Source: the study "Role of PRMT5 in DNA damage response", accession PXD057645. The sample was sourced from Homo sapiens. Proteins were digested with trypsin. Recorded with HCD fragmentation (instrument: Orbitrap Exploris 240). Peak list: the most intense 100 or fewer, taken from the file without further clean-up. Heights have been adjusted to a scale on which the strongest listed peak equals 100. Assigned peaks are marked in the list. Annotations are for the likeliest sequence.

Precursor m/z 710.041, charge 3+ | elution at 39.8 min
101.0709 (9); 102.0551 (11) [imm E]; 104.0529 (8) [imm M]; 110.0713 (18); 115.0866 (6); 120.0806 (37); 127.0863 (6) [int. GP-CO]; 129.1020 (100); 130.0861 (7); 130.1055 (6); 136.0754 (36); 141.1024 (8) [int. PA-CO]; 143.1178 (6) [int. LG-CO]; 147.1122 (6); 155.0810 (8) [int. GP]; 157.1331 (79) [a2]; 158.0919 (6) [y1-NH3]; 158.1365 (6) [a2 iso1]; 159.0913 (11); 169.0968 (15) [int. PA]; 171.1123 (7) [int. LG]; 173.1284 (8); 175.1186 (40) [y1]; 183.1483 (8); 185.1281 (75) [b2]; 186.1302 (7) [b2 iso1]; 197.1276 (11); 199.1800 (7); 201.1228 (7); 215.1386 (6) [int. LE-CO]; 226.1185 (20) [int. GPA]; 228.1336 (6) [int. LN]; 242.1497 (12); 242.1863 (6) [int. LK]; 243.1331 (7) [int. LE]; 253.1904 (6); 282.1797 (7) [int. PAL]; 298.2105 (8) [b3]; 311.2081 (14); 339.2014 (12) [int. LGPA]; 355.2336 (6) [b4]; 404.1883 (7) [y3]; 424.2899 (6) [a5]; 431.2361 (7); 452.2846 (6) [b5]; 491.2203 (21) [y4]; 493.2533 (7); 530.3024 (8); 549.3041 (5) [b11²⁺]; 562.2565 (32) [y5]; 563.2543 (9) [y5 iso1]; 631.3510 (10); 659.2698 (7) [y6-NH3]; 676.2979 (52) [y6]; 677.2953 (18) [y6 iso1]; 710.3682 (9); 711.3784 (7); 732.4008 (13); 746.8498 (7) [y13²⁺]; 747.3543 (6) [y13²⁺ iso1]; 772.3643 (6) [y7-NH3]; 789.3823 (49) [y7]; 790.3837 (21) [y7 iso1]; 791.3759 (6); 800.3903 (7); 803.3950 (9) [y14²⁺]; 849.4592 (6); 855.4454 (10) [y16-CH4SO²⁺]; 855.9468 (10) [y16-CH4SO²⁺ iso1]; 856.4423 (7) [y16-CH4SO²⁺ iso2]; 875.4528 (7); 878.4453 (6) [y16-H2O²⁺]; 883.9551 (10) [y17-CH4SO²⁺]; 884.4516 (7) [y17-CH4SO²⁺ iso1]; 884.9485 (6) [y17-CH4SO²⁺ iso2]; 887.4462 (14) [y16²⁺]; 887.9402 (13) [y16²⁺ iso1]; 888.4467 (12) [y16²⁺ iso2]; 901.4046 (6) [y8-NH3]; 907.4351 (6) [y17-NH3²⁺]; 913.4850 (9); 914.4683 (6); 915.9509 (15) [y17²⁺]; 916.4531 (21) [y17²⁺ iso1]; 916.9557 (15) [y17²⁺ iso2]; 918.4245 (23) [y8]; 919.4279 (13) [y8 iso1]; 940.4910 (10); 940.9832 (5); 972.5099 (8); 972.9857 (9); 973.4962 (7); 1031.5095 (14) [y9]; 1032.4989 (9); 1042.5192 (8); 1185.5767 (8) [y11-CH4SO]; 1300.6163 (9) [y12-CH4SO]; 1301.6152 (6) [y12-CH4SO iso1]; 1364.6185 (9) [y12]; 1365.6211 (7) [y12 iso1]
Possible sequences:
1. ALLGPALKDAM(ox)LELNASNDR	secure, 99%
Modified residues: oxidation on M11 | Elemental formula: C90H154N26O31S | Calculated mass: 2127.0994 Da | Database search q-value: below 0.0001 | Organism: Homo sapiens | Neutral mass: 2127.101 Da | Order not shown by the fragments: A1-L2, D9-M11, N18-D19